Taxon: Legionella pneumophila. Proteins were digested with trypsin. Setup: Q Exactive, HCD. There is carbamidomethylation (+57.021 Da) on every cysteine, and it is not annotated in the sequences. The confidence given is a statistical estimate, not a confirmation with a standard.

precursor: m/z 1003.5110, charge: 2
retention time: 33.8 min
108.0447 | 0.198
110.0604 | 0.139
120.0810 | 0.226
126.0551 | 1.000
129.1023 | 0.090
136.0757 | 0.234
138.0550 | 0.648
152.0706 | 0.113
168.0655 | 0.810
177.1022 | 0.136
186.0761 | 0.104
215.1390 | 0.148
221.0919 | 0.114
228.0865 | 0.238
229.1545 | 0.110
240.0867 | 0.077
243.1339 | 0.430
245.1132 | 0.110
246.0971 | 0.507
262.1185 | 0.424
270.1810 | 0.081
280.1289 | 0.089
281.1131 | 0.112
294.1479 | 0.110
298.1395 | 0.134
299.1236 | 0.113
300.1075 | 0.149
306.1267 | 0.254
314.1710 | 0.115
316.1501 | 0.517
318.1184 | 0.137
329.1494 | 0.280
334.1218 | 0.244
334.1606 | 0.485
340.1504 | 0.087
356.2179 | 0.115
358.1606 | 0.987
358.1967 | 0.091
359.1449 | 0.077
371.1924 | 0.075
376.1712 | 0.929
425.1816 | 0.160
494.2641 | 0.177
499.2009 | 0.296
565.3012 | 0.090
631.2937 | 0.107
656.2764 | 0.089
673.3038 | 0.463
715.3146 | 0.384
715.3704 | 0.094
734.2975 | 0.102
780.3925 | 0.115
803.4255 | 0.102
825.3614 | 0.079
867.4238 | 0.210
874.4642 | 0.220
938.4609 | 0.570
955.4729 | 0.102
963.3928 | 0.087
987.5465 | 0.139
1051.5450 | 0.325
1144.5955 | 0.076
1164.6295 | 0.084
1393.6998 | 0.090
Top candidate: LELEQDNLIASSQASLM(ox)K
ID confidence: near certain
Runners-up: n/a
Elemental formula: C84H144N22O32S | Monoisotopic mass: 2005.0038 Da | Error: +1.8 ppm | Bonds covered: 11 of 17 | Source protein: Type 4 apparatus protein DotZ (dotZ, Q5ZV91) | Species: Legionella pneumophila | Neutral mass: 2005.007 Da | Residues whose order the peaks leave open: L1-E2, E4-Q5, D6-N7, S12-Q13, S15-L16, M17-K18
Marked peaks: 294.15 (y2); 494.26 (y4); 565.30 (y5); 780.39 (y7); 867.42 (y8); 938.46 (y9); 1051.55 (y10); 1164.63 (y11); 1393.70 (y13); 243.13 (b2); 356.22 (b3); 955.47 (b8); 129.10 (y1-H2O); 803.43 (y8-CH4SO); 874.46 (y9-CH4SO); 987.55 (y10-CH4SO); 825.36 (b7-NH3); 215.14 (a2)